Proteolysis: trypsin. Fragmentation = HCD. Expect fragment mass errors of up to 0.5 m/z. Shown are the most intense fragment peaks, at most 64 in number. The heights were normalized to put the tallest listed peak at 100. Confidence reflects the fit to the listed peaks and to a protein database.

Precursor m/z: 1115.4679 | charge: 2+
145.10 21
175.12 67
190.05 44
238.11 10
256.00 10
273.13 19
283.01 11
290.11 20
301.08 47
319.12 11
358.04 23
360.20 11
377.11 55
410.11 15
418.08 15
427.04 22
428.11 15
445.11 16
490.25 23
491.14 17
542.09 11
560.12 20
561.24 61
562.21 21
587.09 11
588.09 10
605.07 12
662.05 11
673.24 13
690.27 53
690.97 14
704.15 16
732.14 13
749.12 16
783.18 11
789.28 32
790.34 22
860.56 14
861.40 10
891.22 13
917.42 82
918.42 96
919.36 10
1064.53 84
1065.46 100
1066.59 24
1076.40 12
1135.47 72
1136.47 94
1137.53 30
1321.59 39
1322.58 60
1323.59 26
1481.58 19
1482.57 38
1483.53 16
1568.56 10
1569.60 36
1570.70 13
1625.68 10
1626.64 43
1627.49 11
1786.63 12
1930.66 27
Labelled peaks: 175.12 -> y1+, 290.11 -> y2+, 377.11 -> y3+, 490.25 -> y4+, 561.24 -> y5+, 690.27 -> y6+, 789.28 -> y7+, 860.56 -> y8+, 917.42 -> y9+, 1064.53 -> y10+, 1135.47 -> y11+, 1321.59 -> y12+, 1481.58 -> y13+, 1568.56 -> y14+, 1625.68 -> y15+, 301.08 -> b2+, 358.04 -> b3+, 445.11 -> b4+, 605.07 -> b5+, 662.05 -> b6+, 749.12 -> b7+, 673.24 -> y6-NH3+, 283.01 -> b2-H2O+, 427.04 -> b4-H2O+, 587.09 -> b5-H2O+, 732.14 -> b7-NH3+, 891.22 -> b8-H2O+, 145.10 -> a1+, 273.13 -> a2+ or y2-NH3+, 562.21 -> y5+ M+1
Proposed peptide: (cam)-DQGSC(cam)GSC(cam)WAFGAVEAISDR - 0.55; alternatively D(cam)QGSC(cam)GSC(cam)WAFGAVEAISDR - 0.15
Precursor neutral mass: 2228.921 Da